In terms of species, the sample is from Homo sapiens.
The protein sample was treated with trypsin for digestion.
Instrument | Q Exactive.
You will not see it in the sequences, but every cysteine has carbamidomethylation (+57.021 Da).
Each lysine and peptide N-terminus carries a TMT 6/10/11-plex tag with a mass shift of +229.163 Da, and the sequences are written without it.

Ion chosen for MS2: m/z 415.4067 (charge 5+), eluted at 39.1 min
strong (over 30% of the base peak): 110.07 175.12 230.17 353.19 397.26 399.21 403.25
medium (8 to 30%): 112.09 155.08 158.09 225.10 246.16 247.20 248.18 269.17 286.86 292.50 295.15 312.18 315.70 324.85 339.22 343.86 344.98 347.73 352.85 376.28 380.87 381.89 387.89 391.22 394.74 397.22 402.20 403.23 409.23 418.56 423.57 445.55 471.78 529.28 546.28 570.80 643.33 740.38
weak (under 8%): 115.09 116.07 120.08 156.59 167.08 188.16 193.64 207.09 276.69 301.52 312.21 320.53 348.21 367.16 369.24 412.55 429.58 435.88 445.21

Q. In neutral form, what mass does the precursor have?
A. From (m/z − 1.00728) × 5 we get 2071.997 Da.

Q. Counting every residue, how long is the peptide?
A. The peptide is 15 residues long.

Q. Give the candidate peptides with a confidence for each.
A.
1. RPPRS(+79.97)PGM(+15.99)EPPFSHR | 0.99

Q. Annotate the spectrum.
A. y1 (175.12); y2 (312.18); y2^2+ (156.59); y3 (399.21); y4 (546.28); y5 (643.33); y6 (740.38); b1^2+ (193.64); b4^3+ (246.16); b7^2+ (529.28); b7^3+ (353.19); b8^3+ (402.20); b9^3+ (445.21); y1-NH3 (158.09); y2-NH3 (295.15); b5-H3PO4^2+ (403.25); internal-PG (155.08); internal-SH-H2O (207.09); internal-SH (225.10); imm(H) (110.07); imm(R-NH3) (112.09); imm(F) (120.08); whole tag (230.17)

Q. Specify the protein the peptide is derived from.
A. Telomerase protein component 1 (TEP1, Q99973), residues 393 to 407.

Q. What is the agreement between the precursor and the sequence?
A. That is an error of -0.3 ppm, since the calculated m/z is 415.4068.